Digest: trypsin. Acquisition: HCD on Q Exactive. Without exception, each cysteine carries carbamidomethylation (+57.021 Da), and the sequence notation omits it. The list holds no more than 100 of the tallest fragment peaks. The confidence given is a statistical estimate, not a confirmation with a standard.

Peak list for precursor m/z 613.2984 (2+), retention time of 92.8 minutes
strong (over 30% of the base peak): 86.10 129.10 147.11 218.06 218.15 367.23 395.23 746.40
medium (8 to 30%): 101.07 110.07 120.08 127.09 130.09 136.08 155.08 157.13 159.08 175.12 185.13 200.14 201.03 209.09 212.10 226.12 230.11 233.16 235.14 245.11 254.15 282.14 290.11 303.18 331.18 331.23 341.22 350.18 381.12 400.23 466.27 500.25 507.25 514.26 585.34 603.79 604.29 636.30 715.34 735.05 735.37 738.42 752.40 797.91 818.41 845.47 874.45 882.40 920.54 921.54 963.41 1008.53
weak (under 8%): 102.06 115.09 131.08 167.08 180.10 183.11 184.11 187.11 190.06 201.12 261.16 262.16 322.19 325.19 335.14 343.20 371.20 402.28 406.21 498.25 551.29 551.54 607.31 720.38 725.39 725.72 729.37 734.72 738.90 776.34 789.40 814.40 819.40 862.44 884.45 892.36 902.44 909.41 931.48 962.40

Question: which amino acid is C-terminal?
Lysine, K.

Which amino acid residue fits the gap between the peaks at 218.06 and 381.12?
Spacing 163.06 -> tyrosine (Y), residue mass 163.06.

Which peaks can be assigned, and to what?
mz,ion
147.11,y1 +K
218.15,y2 +A
331.23,y3 +L
746.40,y7
845.47,y8 +V
1008.53,y9 +Y
218.06,b2 +GC
381.12,b3 +Y
129.10,y1-H2O
130.09,y1-NH3
200.14,y2-H2O
201.12,y2-NH3
729.37,y7-NH3
190.06,a2
604.29,p-H2O++
86.10,immonium L/I
101.07,immonium Q
102.06,immonium E
136.08,immonium Y

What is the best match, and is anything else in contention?
GCYVGQETLAK
Confidence in the match: 99%

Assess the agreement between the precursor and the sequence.
Calculated m/z: 613.2977; error: +1.1 ppm.

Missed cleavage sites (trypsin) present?
Zero missed sites.